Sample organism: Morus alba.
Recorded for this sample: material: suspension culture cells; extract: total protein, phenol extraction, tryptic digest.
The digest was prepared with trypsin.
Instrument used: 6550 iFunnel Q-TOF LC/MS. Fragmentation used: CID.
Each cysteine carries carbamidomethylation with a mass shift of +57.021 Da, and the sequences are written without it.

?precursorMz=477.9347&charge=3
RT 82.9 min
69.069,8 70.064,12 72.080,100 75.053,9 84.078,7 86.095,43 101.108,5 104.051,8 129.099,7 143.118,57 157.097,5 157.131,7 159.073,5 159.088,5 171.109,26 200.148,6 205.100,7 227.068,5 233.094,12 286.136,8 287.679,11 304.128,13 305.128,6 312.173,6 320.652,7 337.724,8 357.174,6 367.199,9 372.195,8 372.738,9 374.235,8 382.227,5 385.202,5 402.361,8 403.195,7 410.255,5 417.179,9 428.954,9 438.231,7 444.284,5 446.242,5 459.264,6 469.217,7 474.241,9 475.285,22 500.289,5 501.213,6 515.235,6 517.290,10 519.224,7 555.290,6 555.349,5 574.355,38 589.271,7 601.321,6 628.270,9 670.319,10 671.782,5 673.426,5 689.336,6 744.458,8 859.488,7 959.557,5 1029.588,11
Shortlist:
- GITMAVDAVVTNLK [0.99]
Modifications: none; Formula: C62H110N16O20S; Calculated monoisotopic mass: 1430.7803 Da; Precursor error: +1.4 ppm; Share of listed intensity explained: 58%; Cleavages seen: 8 of 13; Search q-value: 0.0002; Order not shown by the fragments: G1-M4, N12-K14
What each peak is:
imm V 72.080
imm L/I 86.095
imm K 101.108
imm M 104.051
a2 143.118
int. TM-CO 205.100
int. TM 233.094
int. AVD 286.136
y5 2+ 287.679
int. AVDA 357.174
y7 2+ 372.738
y3 374.235
b4 403.195
int. MAVD 417.179
a5 446.242
b5 474.241
y4 475.285
b6-H2O 555.290
y5 574.355
b7-H2O 670.319
y6 673.426
y7 744.458
y8 859.488
y10 1029.588